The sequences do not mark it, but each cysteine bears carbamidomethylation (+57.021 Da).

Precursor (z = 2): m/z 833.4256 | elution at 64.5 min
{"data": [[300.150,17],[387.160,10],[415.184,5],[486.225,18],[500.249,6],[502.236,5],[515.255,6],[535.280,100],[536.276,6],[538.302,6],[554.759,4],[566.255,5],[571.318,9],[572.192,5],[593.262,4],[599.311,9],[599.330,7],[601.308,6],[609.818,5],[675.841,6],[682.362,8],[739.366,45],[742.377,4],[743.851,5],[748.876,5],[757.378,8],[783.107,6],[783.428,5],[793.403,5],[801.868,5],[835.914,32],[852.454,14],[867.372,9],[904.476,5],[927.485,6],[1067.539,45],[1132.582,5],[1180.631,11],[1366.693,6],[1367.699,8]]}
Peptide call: VAEWISQLGFPQYK [99%]
Mods: none; Molecular formula: C80H116N18O21; Monoisotopic mass: 1664.8562 Da; Error: -11.8 ppm; Intensity explained: 66%; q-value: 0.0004; Precursor neutral mass: 1664.837 Da
Peak identities: 535.280 -> y4 | 682.362 -> y5 | 739.366 -> y6 | 852.454 -> y7 | 1067.539 -> y9 | 1180.631 -> y10 | 1366.693 -> y11 | 300.150 -> b3 | 486.225 -> b4 | 599.311 -> b5 | 927.485 -> b8 | 571.318 -> a5 | 387.160 -> int(AEW) | 515.255 -> int(WISQ) | 1367.699 -> y11 isotope

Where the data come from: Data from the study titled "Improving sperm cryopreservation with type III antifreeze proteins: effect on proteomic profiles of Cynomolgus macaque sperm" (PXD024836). Sample conditions: organism: Macaca fascicularis; material: sperm. The peptides result from digestion with trypsin. Spectrometer: timsTOF Pro.